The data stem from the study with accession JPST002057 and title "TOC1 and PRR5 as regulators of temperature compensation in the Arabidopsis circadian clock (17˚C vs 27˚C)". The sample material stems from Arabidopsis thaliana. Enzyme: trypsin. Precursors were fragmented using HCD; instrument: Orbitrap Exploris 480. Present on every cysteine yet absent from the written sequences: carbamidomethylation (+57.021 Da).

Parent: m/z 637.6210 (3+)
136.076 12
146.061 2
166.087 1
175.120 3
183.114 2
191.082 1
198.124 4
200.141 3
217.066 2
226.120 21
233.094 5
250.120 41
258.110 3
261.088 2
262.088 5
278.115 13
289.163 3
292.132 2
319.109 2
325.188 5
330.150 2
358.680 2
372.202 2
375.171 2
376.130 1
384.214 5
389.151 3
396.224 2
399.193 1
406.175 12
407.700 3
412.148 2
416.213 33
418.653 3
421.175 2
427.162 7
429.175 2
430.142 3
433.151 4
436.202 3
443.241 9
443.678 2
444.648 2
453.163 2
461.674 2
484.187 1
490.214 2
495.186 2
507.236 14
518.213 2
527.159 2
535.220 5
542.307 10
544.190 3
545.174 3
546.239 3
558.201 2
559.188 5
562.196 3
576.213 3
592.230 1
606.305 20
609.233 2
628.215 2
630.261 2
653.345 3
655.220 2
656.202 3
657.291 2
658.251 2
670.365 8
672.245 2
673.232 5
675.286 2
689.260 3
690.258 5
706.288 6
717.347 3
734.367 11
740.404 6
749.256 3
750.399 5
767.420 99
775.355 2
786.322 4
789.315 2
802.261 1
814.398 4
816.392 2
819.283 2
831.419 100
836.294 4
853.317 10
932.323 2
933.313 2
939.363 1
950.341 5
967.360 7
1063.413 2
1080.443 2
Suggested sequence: NYQEGNM[+15.9949]NIPQVAM[+15.9949]NR
Probability correct: 0.99
Chemical formula: C77H123N25O28S2
Explained intensity: 79%
Cleavages seen: 14 of 15
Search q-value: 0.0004
Order not shown by the fragments: N1-Y2
What each peak is:
| m/z | ion |
|---|---|
| 136.076 | immonium Y |
| 175.120 | y1 |
| 198.124 | int(PQ-CO) |
| 226.120 | int(PQ) |
| 250.120 | a2 |
| 258.110 | int(QE) |
| 261.088 | b2-NH3 |
| 262.088 | int(NM[+15.9949]) |
| 278.115 | b2 |
| 289.163 | y2 |
| 292.132 | int(YQ) |
| 319.109 | int(GNM[+15.9949]) |
| 325.188 | int(NIP) |
| 372.202 | y3-CH4SO |
| 375.171 | int(M[+15.9949]NI) |
| 376.130 | int(NM[+15.9949]N) |
| 384.214 | y7-CH4SO^2+ |
| 389.151 | b3-NH3 |
| 396.224 | int(PQVA) |
| 406.175 | b3 |
| 407.700 | y7-NH3^2+ |
| 416.213 | y7^2+ |
| 421.175 | int(YQE) |
| 429.175 | int(QEGN) |
| 433.151 | int(GNM[+15.9949]N) |
| 436.202 | y3 |
| 443.241 | y4-CH4SO |
| 490.214 | y4-NH3 |
| 507.236 | y4 |
| 535.220 | b4 |
| 542.307 | y5-CH4SO |
| 592.230 | b5 |
| 606.305 | y5 |
| 670.365 | y6-CH4SO |
| 689.260 | b6-NH3 |
| 706.288 | b6 |
| 717.347 | y6-NH3 |
| 734.367 | y6 |
| 767.420 | y7-CH4SO |
| 789.315 | b7-CH4SO |
| 814.398 | y7-NH3 |
| 831.419 | y7 |
| 836.294 | b7-NH3 |
| 853.317 | b7 |
| 939.363 | a8 |
| 950.341 | b8-NH3 |
| 967.360 | b8 |
| 1063.413 | b9-NH3 |
| 1080.443 | b9 |